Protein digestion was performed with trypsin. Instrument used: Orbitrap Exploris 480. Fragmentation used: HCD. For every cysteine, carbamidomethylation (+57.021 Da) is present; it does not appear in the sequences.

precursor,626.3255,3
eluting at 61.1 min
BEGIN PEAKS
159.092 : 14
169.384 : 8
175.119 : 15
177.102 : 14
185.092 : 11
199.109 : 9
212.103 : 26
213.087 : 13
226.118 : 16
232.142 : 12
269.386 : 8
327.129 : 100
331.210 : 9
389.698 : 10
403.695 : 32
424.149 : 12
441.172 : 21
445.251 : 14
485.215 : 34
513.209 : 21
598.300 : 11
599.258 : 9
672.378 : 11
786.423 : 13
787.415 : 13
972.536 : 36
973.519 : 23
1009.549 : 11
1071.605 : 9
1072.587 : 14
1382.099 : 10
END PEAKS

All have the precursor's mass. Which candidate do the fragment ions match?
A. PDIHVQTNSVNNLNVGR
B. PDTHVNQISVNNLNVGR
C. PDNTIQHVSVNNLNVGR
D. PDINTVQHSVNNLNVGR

Candidate C. b and y ions that find a matching peak: 8 for A, 8 for B, 11 for C and 8 for D.

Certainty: confident
Peak identities:
175.12 → y1
185.09 → a2
213.09 → b2
232.14 → y2
327.13 → b3
331.21 → y3
403.70 → b7(2+)
445.25 → y4
672.38 → y6
786.42 → y7
972.54 → y9
1071.61 → y10